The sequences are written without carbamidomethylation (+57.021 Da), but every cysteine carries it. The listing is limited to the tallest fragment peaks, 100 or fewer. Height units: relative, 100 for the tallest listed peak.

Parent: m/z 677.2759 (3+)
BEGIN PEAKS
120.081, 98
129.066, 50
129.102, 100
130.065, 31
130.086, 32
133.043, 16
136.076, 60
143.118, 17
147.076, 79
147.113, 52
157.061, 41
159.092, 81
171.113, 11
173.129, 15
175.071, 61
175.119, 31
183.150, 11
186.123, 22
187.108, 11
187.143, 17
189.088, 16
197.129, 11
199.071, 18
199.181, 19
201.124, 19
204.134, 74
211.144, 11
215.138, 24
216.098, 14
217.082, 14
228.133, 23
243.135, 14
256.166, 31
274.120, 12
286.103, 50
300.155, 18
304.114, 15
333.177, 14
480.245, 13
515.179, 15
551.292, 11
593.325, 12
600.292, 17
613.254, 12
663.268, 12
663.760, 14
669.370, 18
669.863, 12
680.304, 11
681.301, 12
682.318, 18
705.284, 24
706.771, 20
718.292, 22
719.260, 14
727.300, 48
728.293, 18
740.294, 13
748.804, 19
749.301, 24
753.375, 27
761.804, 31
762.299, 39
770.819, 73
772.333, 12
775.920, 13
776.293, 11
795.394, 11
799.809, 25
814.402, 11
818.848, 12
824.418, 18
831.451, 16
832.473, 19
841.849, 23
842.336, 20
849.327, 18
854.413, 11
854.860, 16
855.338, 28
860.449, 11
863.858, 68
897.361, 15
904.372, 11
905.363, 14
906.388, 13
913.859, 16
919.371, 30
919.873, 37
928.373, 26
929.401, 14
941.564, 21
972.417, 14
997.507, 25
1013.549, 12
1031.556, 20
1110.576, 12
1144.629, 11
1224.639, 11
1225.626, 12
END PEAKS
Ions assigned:
ion	m/z
y1	147.113
y2	204.134
y3	333.177
y4	480.245
y5	593.325
y7	854.413
y12²⁺	727.300
y13²⁺	770.819
y14²⁺	863.858
y15²⁺	928.373
b2	175.071
b3	304.114
y1-H2O	129.102
y1-NH3	130.086
y2-H2O	186.123
y2-NH3	187.108
y12-H2O²⁺	718.292
y13-NH3²⁺	762.299
y14-H2O²⁺	854.860
y14-NH3²⁺	855.338
y15-H2O²⁺	919.371
y15-NH3²⁺	919.873
b2-H2O	157.061
b3-H2O	286.103
a2	147.076
int. ST	189.088
int. SE-H2O	199.071
int. SE	217.082
int. WS	274.120
imm F	120.081
imm C(cam)	133.043
imm W	159.092
Peptide call: SSEWSPSTEFTCLFEGK, carrying a calcium ion in place of two protons (+37.947 Da) at an undetermined site, probability 90%

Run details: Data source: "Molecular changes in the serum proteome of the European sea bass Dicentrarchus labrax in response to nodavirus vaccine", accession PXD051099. organism=Dicentrarchus labrax. Digested with trypsin. The measurements were made on Orbitrap Exploris 480.